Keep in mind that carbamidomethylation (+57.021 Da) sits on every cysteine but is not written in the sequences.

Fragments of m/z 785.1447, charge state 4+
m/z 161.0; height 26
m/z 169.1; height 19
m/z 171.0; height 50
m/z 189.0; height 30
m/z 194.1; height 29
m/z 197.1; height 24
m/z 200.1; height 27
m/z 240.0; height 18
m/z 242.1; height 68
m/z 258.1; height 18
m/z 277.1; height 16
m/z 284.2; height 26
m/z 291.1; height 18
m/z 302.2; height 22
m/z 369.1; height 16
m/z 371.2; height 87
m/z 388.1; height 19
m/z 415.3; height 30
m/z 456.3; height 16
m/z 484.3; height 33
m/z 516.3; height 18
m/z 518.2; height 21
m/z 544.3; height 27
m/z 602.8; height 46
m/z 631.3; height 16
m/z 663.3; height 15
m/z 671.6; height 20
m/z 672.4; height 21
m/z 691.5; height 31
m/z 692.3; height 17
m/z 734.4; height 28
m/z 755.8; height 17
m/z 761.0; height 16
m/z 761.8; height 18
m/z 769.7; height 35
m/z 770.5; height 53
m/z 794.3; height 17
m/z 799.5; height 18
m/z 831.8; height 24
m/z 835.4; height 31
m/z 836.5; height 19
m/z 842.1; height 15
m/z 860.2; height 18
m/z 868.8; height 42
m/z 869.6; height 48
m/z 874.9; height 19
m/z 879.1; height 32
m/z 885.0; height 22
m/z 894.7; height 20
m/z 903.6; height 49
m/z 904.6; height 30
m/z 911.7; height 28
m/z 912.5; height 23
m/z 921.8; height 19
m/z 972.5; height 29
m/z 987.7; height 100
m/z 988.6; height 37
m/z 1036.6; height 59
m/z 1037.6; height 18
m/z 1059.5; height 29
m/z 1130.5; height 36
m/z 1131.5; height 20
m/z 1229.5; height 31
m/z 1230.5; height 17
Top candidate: STAQQELDGK(+8)PAS(ph)PTPVIVASHTANK(+8)EEK(+8) (strong) / STAQQELDGK(+8)PASPT(ph)PVIVASHTANK(+8)EEK(+8) (very weak)
These differ only in where the modification sits.
Chemical formula: C111[13C]18H214N31[15N]6O50P | Monoisotopic mass: 3136.5504 Da | Precursor mass error: -0.2 ppm | Share of listed intensity explained: 43% | Bonds covered: 15 of 28 | Protein: Coatomer subunit beta' (COPB2, P35606) | Organism: Homo sapiens | Order taken from the database: S1-T2, A3-Q4, E6-L7, G9-K10, P11-S13, P14-I18, N25-E27, E28-K29
Annotation under the best match:
m/z 161.0; height 26; ion a2+
m/z 169.1; height 19; ion unassigned
m/z 171.0; height 50; ion b2-H2O+
m/z 189.0; height 30; ion b2+
m/z 194.1; height 29; ion unassigned
m/z 197.1; height 24; ion unassigned
m/z 200.1; height 27; ion unassigned
m/z 240.0; height 18; ion unassigned
m/z 242.1; height 68; ion unassigned
m/z 258.1; height 18; ion unassigned
m/z 277.1; height 16; ion unassigned
m/z 284.2; height 26; ion y2+
m/z 291.1; height 18; ion unassigned
m/z 302.2; height 22; ion unassigned
m/z 369.1; height 16; ion unassigned
m/z 371.2; height 87; ion unassigned
m/z 388.1; height 19; ion b4+
m/z 415.3; height 30; ion unassigned
m/z 456.3; height 16; ion unassigned
m/z 484.3; height 33; ion unassigned
m/z 516.3; height 18; ion b5+
m/z 518.2; height 21; ion unassigned
m/z 544.3; height 27; ion unassigned
m/z 602.8; height 46; ion unassigned
m/z 631.3; height 16; ion unassigned
m/z 663.3; height 15; ion y5+
m/z 671.6; height 20; ion unassigned
m/z 672.4; height 21; ion unassigned
m/z 691.5; height 31; ion y19+++
m/z 692.3; height 17; ion unassigned
m/z 734.4; height 28; ion y6+
m/z 755.8; height 17; ion y21+++
m/z 761.0; height 16; ion unassigned
m/z 761.8; height 18; ion unassigned
m/z 769.7; height 35; ion y14++ or b23-H3PO4+++
m/z 770.5; height 53; ion unassigned
m/z 794.3; height 17; ion y22+++
m/z 799.5; height 18; ion unassigned
m/z 831.8; height 24; ion unassigned
m/z 835.4; height 31; ion y7+
m/z 836.5; height 19; ion y7+ iso1
m/z 842.1; height 15; ion unassigned
m/z 860.2; height 18; ion unassigned
m/z 868.8; height 42; ion y16++
m/z 869.6; height 48; ion unassigned
m/z 874.9; height 19; ion y24+++
m/z 879.1; height 32; ion unassigned
m/z 885.0; height 22; ion unassigned
m/z 894.7; height 20; ion unassigned
m/z 903.6; height 49; ion y17-H3PO4++
m/z 904.6; height 30; ion unassigned
m/z 911.7; height 28; ion unassigned
m/z 912.5; height 23; ion unassigned
m/z 921.8; height 19; ion unassigned
m/z 972.5; height 29; ion y8+
m/z 987.7; height 100; ion y19-H3PO4++ or y18++
m/z 988.6; height 37; ion unassigned
m/z 1036.6; height 59; ion y19++
m/z 1037.6; height 18; ion unassigned
m/z 1059.5; height 29; ion y9+
m/z 1130.5; height 36; ion y10+
m/z 1131.5; height 20; ion y10+ iso1
m/z 1229.5; height 31; ion y11+
m/z 1230.5; height 17; ion y11+ iso1

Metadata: Source species: Homo sapiens. Instrument of acquisition: Orbitrap Fusion. Fragment m/z values are accurate only to about 0.5.